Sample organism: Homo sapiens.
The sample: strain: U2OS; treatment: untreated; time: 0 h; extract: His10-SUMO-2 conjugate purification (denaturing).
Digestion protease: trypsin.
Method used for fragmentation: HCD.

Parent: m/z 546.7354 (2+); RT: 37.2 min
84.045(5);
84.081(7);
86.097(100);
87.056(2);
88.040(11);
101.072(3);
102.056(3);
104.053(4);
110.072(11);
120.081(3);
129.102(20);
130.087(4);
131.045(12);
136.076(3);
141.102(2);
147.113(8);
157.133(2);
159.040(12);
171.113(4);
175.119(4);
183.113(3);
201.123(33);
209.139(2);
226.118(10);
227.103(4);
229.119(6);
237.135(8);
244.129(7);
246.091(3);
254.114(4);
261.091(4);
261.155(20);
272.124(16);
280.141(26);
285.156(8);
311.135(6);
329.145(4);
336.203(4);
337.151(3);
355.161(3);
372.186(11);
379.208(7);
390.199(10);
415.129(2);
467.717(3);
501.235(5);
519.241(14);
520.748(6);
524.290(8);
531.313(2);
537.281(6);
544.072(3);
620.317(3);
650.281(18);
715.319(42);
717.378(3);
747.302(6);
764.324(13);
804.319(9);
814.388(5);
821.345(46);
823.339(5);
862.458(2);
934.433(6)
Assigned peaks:
86.10: imm. L/I
821.35: y7
261.16: y2
129.10: y1-H2O
650.28: y5
272.12: b2
519.24: y4
764.32: y6
131.05: a1
159.04: b1
88.04: imm. D
372.19: y3-H2O
390.20: y3
804.32: y7-NH3
285.16: int. LGN
147.11: y1
84.08: imm. K-NH3
244.13: a2
311.14: b3-H2O
747.30: y6-NH3
934.43: y8
84.05: imm. E-H2O
501.24: y4-H2O
254.11: b2-H2O
329.15: b3
171.11: int. LG
104.05: imm. M
130.09: y1-NH3
261.09: int. ME
246.09: int. NM
102.06: imm. E
467.72: y8++
87.06: imm. N
Proposed sequence: [Carbamyl]-DLGNMEENK
Probability correct: 0.99
Lower-ranked matches: none found
Modified residues: carbamylation on the N-terminus | Elemental formula: C42H69N13O19S | Calculated mass: 1091.4553 Da | Intensity explained: 64% | Bonds covered: 8 of 8 | Neutral mass: 1091.456 Da | Order taken from the database: none